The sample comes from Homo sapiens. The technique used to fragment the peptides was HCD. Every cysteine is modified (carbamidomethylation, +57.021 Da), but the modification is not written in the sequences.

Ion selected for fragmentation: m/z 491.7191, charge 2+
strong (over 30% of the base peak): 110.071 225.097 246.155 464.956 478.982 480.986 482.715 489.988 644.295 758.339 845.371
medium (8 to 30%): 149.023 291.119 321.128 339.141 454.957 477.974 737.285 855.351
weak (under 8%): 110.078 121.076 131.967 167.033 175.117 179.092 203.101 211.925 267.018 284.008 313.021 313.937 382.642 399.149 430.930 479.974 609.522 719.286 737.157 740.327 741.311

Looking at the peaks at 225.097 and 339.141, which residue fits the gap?
They sit 114.044 apart, and that matches asparagine (N) (residue mass 114.043).

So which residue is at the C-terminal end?
Arginine, written R.

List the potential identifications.
1) HSNPGEDAR [0.99]

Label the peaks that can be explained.
ion	m/z
y2	246.16
immonium H	110.07
y8	845.37
y6	644.30
b2	225.10
y7	758.34
precursor-H2O²⁺	482.72
b7	737.29
b3-H2O	321.13
b3	339.14
y7-H2O	740.33
int. PGED	399.15
y7-NH3	741.31
y1	175.12

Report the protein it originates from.
Raftlin (RFTN1, Q14699), residues 554 to 562.

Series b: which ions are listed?
b2, b3 and b7.